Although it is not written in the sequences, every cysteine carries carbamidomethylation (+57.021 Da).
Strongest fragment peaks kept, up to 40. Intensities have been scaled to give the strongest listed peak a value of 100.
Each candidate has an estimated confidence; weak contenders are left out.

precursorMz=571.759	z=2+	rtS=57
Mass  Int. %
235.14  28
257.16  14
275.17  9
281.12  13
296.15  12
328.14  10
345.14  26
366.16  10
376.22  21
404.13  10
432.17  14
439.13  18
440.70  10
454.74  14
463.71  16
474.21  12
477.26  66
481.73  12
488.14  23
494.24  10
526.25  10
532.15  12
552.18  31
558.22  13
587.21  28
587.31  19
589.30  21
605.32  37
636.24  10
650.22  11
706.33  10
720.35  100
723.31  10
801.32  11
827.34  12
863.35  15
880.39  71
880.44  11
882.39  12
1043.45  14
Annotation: 275.17 [y2 +QK]; 376.22 [y3 +T]; 477.26 [y4 +T]; 605.32 [y5 +Q]; 720.35 [y6 +D]; 880.39 [y7 +C]; 440.70 [y7^2]; 1043.45 [y8 +Y]; 257.16 [y2-18]; 587.31 [y5-18]; 863.35 [y7-17]; 432.17 [y7-17^2]; 235.14 [a2]; 345.14 [DQT internal]; 439.13 [YCD internal]
Interpretation: VYCDQTTQK
ID confidence: firm, 99%
Not ruled out: n/a
PTMs: only the fixed ones; Share of listed intensity explained: 57%; Bonds covered: 7 of 8; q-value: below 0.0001; Neutral mass: 1141.503 Da; Order not shown by the fragments: Q8-K9

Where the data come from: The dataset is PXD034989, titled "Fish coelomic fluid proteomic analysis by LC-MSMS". Enzyme: trypsin. Mass spectrometer: timsTOF Pro.